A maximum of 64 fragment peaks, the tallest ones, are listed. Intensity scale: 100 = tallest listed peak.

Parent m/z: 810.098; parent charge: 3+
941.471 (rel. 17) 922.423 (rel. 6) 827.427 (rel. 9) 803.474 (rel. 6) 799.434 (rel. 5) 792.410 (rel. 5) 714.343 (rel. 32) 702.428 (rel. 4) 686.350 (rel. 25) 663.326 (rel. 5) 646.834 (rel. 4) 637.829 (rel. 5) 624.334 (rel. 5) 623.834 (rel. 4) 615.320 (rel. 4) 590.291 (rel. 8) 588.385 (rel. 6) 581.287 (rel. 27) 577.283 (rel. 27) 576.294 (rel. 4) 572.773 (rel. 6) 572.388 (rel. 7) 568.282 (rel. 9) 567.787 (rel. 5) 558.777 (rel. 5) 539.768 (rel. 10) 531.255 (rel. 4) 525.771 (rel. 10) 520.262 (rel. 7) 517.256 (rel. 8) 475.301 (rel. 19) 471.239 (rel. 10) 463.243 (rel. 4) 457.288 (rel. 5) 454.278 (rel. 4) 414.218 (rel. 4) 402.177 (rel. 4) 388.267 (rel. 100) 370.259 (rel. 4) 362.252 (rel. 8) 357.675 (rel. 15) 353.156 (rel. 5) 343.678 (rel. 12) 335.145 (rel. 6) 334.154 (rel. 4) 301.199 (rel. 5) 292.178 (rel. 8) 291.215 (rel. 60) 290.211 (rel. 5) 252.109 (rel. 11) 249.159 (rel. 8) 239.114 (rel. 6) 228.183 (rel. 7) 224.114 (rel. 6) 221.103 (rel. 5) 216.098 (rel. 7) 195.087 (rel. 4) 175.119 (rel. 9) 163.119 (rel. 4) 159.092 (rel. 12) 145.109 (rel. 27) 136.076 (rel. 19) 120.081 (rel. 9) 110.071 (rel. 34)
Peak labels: 110.071 is immonium H, 120.081 is immonium F, 145.109 is whole tag, 159.092 is immonium W, 195.087 is int(GH), 216.098 is int(TN), 221.103 is int(HT-H2O), 224.114 is int(NH-CO), 239.114 is int(HT), 252.109 is int(NH), 291.215 is y1, 292.178 is b1, 334.154 is int(FW), 335.145 is int(NHT-H2O), 353.156 is int(NHT), 357.675 is b6²⁺, 370.259 is y2-H2O, 388.267 is y2, 402.177 is int(WTN), 414.218 is b7²⁺, 457.288 is y3-H2O, 463.243 is b3, 471.239 is b8²⁺, 475.301 is y3, 520.262 is b4, 531.255 is b9-NH3²⁺, 539.768 is b9²⁺, 577.283 is b5, 581.287 is b10-H2O²⁺, 588.385 is y4, 590.291 is b10²⁺, 637.829 is b11-H2O²⁺, 646.834 is b11²⁺, 686.350 is a6, 702.428 is y5, 714.343 is b6, 799.434 is a7, 803.474 is y6, 827.427 is b7, 941.471 is b8
Candidate peptides: {"[iTRAQ4plex]-FNGGGHINHTIFWTNLSPK[iTRAQ4plex]": "99%"}
Modifications: an iTRAQ 4-plex tag on the N-terminus and an iTRAQ 4-plex tag on K19
Matched intensity: 78%
Bond coverage: 16 of 18
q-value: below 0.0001
Taxon: Mus musculus

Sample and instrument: Organism: Mus musculus. Recorded for this sample: material: sperm; itraq mix: Cmtm4 knockout and wild type. Enzyme used for proteolysis: trypsin. Tandem mass spectra were obtained on Q Exactive.